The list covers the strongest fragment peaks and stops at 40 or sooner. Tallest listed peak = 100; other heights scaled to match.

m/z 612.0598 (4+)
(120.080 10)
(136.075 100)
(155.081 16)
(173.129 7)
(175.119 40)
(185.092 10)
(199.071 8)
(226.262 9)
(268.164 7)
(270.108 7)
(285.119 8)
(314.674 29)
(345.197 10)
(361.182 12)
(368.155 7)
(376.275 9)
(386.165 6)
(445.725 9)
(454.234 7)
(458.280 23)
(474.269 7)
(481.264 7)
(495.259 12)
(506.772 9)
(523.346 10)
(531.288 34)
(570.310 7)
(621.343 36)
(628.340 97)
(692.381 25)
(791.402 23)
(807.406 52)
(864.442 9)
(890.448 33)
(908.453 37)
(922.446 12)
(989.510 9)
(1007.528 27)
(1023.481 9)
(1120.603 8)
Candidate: (tmt)-DLYAN(deam)TVLSGGTTMYPGIADR
Probability correct: 99%
Calculated mass: 2444.2096 Da; Neutral mass: 2444.210 Da
Ion assignments: {"imm Y": 136.075, "internal PG": 155.081, "y1": 175.119, "internal PGI": 268.164, "y6^2": 314.674, "b1": 345.197, "y3": 361.182, "b2": 458.280, "y4": 474.269, "y5": 531.288, "b3": 621.343, "y6": 628.340, "b4": 692.381, "y7": 791.402, "b5": 807.406, "b6-H2O": 890.448, "b6": 908.453, "y8": 922.446, "b7-H2O": 989.510, "b7": 1007.528, "y9": 1023.481, "b8": 1120.603}

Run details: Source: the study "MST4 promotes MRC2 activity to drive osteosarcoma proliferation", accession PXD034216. The sample was taken from Homo sapiens. Cleavage enzyme: trypsin. Peptides were fragmented with HCD and the spectra were recorded on Orbitrap Fusion.